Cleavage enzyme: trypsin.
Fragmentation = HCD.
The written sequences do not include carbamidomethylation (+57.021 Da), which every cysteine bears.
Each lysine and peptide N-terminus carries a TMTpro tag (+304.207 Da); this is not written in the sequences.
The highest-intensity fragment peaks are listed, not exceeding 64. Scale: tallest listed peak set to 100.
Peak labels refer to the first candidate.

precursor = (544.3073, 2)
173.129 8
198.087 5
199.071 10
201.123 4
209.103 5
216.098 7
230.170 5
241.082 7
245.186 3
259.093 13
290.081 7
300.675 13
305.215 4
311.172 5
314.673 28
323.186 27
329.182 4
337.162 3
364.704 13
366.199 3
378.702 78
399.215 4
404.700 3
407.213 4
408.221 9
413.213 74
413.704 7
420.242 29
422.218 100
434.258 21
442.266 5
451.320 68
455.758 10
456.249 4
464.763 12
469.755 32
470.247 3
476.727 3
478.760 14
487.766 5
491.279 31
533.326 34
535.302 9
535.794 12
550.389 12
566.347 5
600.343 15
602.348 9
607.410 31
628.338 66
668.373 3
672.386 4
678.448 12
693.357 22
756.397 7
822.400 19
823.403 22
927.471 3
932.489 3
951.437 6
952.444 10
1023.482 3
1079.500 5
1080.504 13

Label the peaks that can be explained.
245.186 [y2], 668.373 [y6], 420.242 [b1], 491.279 [b2], 628.338 [b3], 756.397 [b4], 378.702 [b4++], 422.218 [b5++], 478.760 [b6++], 442.266 [y4-H2O], 413.213 [b5-H2O++], 413.704 [b5-NH3++], 469.755 [b6-H2O++], 470.247 [b6-NH3++], 600.343 [a3], 535.302 [precursor-H2O++], 535.794 [precursor-NH3++], 173.129 [internal SL-CO], 198.087 [internal QS-H2O], 201.123 [internal SL], 209.103 [internal AH], 216.098 [internal QS], 311.172 [internal QSL-H2O], 329.182 [internal QSL], 337.162 [internal AHQ], 305.215 [whole tag]

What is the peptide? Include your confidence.
DAHQSLL (very likely, 95%)

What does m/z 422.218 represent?
Ion b5++ is the peak at m/z 422.218: the first 5 residues (DAHQS), charge 2+.